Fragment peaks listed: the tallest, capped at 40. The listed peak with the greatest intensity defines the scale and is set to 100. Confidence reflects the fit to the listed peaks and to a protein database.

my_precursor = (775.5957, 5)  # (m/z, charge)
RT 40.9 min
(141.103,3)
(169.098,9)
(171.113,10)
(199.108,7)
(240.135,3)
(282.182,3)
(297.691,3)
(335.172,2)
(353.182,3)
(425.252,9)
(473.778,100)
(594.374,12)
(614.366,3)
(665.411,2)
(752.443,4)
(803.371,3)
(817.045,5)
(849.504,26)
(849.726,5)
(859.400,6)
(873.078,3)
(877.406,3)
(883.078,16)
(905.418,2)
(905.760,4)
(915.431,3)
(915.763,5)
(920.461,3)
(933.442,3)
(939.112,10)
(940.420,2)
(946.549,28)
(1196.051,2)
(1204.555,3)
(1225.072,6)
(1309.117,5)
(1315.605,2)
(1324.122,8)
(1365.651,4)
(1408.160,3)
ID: TPPLEEQAEDKKENTENHSETPAAPALPPSAPPKPR (prob. 90%)
Formula: C167H265N47O59
Calculated mass: 3872.9181 Da
Intensity explained: 85%
Cleavages seen: 11 of 35
Organism: Homo sapiens
Order taken from the database: T1-P2, P3-T21, P22-A23, P32-R36
Labelled peaks:
(141.103,3) PA-CO internal
(169.098,9) PA internal
(171.113,10) a2
(199.108,7) b2
(240.135,3) PAA internal
(282.182,3) PAL internal
(297.691,3) y5^2+
(335.172,2) unassigned
(353.182,3) PPSA internal
(425.252,9) y8^2+
(473.778,100) y9^2+
(594.374,12) y5
(614.366,3) y12^2+
(665.411,2) y6
(752.443,4) y7
(803.371,3) b21^3+
(817.045,5) unassigned
(849.504,26) y8
(849.726,5) unassigned
(859.400,6) b23^3+
(873.078,3) unassigned
(877.406,3) unassigned
(883.078,16) b24^3+
(905.418,2) unassigned
(905.760,4) unassigned
(915.431,3) b25^3+
(915.763,5) b25^3+ M+1
(920.461,3) unassigned
(933.442,3) unassigned
(939.112,10) b26^3+
(940.420,2) unassigned
(946.549,28) y9
(1196.051,2) unassigned
(1204.555,3) b21^2+
(1225.072,6) unassigned
(1309.117,5) unassigned
(1315.605,2) b24-NH3^2+
(1324.122,8) b24^2+
(1365.651,4) unassigned
(1408.160,3) b26^2+

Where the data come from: The sample was sourced from Homo sapiens. The digestion used trypsin. For these spectra the fragmentation method was HCD.